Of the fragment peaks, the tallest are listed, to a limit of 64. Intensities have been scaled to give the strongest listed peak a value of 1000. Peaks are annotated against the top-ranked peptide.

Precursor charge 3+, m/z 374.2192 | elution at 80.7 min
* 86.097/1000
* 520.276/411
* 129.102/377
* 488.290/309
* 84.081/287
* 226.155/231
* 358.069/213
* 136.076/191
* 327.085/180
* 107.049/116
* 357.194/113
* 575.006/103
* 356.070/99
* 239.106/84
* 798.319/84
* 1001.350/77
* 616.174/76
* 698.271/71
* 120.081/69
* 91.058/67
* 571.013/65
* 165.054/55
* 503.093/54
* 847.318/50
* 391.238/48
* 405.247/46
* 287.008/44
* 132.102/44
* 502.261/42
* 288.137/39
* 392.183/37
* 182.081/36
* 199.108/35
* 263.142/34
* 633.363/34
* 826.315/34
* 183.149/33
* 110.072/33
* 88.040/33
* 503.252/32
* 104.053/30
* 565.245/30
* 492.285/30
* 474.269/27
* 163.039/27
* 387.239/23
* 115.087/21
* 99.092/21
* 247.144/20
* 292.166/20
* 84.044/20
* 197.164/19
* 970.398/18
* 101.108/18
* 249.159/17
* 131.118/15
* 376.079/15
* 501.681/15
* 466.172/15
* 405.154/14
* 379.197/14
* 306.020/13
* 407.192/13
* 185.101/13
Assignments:
| m/z | ion |
|---|---|
| 132.102 | y1 +L |
| 263.142 | y2 +M |
| 391.238 | y3 +K |
| 488.290 | y4 +P |
| 292.166 | b2 +KY |
| 405.247 | b3 +L |
| 520.276 | b4 +D |
| 633.363 | b5 +I |
| 387.239 | b3-18 |
| 502.261 | b4-18 |
| 503.252 | b4-17 |
| 357.194 | b6-17^2 |
| 101.108 | a1 |
| 492.285 | a4 |
| 226.155 | int. PK |
| 392.183 | int. YLD |
| 84.081 | K-17 immonium |
| 86.097 | L/I immonium |
| 88.040 | D immonium |
| 104.053 | M immonium |
| 136.076 | Y immonium |
Possible identities:
* KYLDIPKML [secure, 99%]
PTMs: none
Chemical formula: C53H89N11O13S
Calculated mass: 1119.6362 Da
Error: -0.4 ppm
Matched intensity: 55%
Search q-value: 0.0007

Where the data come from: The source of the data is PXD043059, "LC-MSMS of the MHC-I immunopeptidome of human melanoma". This one is from Homo sapiens. Recorded for this sample: extract: MHC class I immunoprecipitated peptides. The analysis was done without digesting the sample with a protease. Measured on orbitrap.